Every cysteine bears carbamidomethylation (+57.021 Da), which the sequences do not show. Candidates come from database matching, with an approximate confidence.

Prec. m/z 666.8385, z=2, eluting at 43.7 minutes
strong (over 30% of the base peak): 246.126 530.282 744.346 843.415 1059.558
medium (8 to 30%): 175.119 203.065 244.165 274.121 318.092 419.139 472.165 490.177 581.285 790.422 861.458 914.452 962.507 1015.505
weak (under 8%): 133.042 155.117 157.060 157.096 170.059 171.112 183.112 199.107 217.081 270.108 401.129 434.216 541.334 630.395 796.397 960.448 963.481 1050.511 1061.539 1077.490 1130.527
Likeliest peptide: CLPTACTIQLR [99%]
PTMs: only the fixed ones | Calculated mass: 1331.6690 Da | Matched intensity: 49% | Bonds covered: 6 of 10 | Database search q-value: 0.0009
Fragment matches: a1 at 133.042, int PT-CO at 171.112, y1 at 175.119, int PT at 199.107, a2 at 246.126, b2 at 274.121, y9++ at 530.282, y5 at 630.395, y6 at 790.422, y7 at 861.458, y8 at 962.507, y9 at 1059.558

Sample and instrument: The material is from Homo sapiens. Sample details: material: colon biopsy tissue; clinical group: severe ulcerative colitis; treatment: none (no infliximab history). Protease: trypsin. The mass spectrometer used was Orbitrap Exploris 480, with HCD as the fragmentation method.